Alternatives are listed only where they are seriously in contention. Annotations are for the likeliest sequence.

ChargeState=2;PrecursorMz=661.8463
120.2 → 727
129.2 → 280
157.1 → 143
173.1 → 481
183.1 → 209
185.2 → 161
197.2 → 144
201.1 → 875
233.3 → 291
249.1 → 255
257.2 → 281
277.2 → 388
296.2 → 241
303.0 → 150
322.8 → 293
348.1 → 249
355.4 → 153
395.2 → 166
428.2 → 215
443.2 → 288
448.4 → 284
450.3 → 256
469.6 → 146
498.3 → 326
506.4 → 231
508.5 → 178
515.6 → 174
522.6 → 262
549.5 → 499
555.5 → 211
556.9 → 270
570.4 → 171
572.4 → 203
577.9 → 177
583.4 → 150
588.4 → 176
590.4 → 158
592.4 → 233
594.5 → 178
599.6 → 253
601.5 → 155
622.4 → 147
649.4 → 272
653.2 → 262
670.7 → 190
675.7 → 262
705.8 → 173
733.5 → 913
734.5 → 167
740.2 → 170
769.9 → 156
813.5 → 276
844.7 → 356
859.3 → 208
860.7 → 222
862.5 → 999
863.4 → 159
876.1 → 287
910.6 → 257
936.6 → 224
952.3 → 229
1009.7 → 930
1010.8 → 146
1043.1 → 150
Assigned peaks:
y_4	448.4
y_5	549.5
y_7	733.5
y_8	862.5
y_9	1009.7
b_2	201.1
b_5	590.4
y_1-H2O	129.2
b_2-H2O	183.1
b_3-H2O	296.2
b_4-H2O	443.2
b_5-H2O	572.4
a_2	173.1
precursor-H2O²⁺	653.2
immonium F	120.2
y_7 isotope	734.5
y_8 isotope	863.4
y_9 isotope	1010.8
Peptide candidates:
1) EALFEALTTEAK [99%]
PTMs: none; Molecular formula: C59H95N13O21; Monoisotopic mass: 1321.6765 Da; Mass error: +1.1 ppm; Matched intensity: 44%; Backbone bonds with an ion: 6 of 11; Residues the ladder does not order: E1-A2, A6-L7, T9-K12

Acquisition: In terms of species, the sample is from Methylorubrum extorquens PA1. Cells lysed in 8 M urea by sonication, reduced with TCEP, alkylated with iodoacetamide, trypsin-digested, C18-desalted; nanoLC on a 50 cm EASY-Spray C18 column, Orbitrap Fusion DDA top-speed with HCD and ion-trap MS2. Conditions of this sample: strain: PA1; material: bacterial cells. Peptides were produced with trypsin as the protease. Fragmentation by HCD; spectra measured on Orbitrap Fusion. Low-resolution MS/MS; allow 0.5 m/z on fragment masses.